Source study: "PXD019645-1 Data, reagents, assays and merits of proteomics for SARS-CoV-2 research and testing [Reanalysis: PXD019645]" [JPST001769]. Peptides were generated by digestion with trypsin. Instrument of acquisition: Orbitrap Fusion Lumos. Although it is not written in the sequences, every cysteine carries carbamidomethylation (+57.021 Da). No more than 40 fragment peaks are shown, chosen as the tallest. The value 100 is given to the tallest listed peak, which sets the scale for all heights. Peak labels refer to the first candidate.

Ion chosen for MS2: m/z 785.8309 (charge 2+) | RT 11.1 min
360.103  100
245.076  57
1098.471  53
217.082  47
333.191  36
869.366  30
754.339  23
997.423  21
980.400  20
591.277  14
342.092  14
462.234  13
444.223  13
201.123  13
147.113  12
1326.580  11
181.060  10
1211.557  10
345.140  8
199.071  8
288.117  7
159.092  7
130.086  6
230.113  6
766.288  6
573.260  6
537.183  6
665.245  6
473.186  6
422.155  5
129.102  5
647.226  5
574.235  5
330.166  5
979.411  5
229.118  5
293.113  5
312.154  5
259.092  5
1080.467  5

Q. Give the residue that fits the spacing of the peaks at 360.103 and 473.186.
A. Here the gap is 113.083, a match for leucine or isoleucine (L/I) with its residue mass of 113.084.

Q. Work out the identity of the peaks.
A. 129.10: y1-H2O; 130.09: y1-NH3; 147.11: y1; 159.09: Imm-W; 201.12: int. DL-CO; 217.08: a2; 229.12: int. DL; 230.11: int. TQ; 245.08: b2; 259.09: int. EE; 293.11: int. YE; 312.15: int. DLT-H2O; 330.17: int. DLT; 333.19: y2; 342.09: b3-H2O; 345.14: int. TQD; 360.10: b3; 422.16: int. YEE; 444.22: y3-H2O; 462.23: y3; 473.19: b4; 537.18: int. DYEE; 573.26: y4-H2O; 574.24: b5; 591.28: y4; 754.34: y5; 869.37: y6; 979.41: y7-H2O; 997.42: y7; 1080.47: y8-H2O; 1098.47: y8; 1211.56: y9; 1326.58: y10

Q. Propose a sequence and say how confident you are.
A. DEDLTQDYEEWK (prob. 0.99)

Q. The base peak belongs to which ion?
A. m/z: 360.103 | Ion: b3 | Description: the first 3 residues (DED), charge 1+